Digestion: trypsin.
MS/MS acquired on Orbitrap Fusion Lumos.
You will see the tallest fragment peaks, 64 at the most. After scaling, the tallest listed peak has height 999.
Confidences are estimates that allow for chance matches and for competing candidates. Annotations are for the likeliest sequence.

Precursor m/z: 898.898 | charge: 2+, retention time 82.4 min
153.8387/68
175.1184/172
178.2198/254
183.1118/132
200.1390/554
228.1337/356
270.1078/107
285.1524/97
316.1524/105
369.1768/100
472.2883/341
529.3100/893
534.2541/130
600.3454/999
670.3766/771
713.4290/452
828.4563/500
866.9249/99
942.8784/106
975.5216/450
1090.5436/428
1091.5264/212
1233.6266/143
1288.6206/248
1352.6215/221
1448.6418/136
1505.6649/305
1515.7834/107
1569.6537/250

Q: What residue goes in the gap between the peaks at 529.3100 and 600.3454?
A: The gap amounts to 71.0354; the matching residue is alanine (A) at residue mass 71.0371.

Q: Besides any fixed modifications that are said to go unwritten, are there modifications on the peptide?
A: Affirmative: carbamidomethylation on C4 and oxidation on M6.

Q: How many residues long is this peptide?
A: The peptide is 16 residues long.

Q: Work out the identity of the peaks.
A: 175.1184 y1 | 472.2883 y4 | 529.3100 y5 | 600.3454 y6 | 713.4290 y7 | 828.4563 y8 | 975.5216 y9 | 1090.5436 y10 | 1352.6215 y12 | 1569.6537 y14 | 228.1337 b2 | 285.1524 b3 | 1288.6206 y12-CH4SO | 1448.6418 y13-CH4SO | 1505.6649 y14-CH4SO | 200.1390 a2

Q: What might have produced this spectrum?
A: NLGC(+57.02)DM(+15.99)DFDIAGPSIR
Confidence: 0.99

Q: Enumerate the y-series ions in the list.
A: y1, y4, y5, y6, y7, y8, y9, y10, y12 and y14.

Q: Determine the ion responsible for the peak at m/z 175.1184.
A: It is y1 at m/z 175.1184: the last residue (R), charge 1+.

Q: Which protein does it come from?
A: Non-selective voltage-gated ion channel VDAC1 (VDAC1, P21796), residues 124 to 139.